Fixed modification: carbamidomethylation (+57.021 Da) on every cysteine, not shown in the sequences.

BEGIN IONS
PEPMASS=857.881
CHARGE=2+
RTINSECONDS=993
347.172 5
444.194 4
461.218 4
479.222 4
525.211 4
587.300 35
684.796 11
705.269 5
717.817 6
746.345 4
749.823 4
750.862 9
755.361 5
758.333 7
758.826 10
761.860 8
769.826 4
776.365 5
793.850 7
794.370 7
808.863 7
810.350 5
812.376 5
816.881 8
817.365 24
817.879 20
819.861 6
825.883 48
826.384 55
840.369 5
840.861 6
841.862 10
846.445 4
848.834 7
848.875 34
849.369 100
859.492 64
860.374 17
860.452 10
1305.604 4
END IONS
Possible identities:
1) QAFNNM(+15.99)M(+15.99)MKPDVEK (0.75)
2) QAFNNM(+15.99)MM(+15.99)KPDVEK (0.10)
Interpreted peaks under the best match:
- 849.369: precursor-NH3++
- 826.384: precursor-CH4SO++ iso1
- 825.883: precursor-CH4SO++
- 587.300: y5
- 848.875: precursor-H2O++
- 684.796: y11++
- 758.333: y12++
- 793.850: y13++
- 705.269: b6-NH3
- 347.172: b3
- 749.823: y12-NH3++
- 461.218: b4
- 846.445: y7
- 444.194: b4-NH3

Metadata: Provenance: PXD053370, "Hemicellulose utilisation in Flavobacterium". The specimen is from Flavobacterium sp. F52. Cultures harvested at mid-late growth, lysed by boiling in LDS buffer, single SDS-PAGE gel band excised, reduced/alkylated, trypsin digested; nanoLC-ESI-MS/MS on Orbitrap Fusion, 60 min gradient, 25 cm column; MaxQuant LFQ. The sample: strain: DSM2064 (UW101); material: whole cells; medium: minimal A medium with xyloglucan. Proteins were proteolysed with trypsin. MS used: Orbitrap Fusion.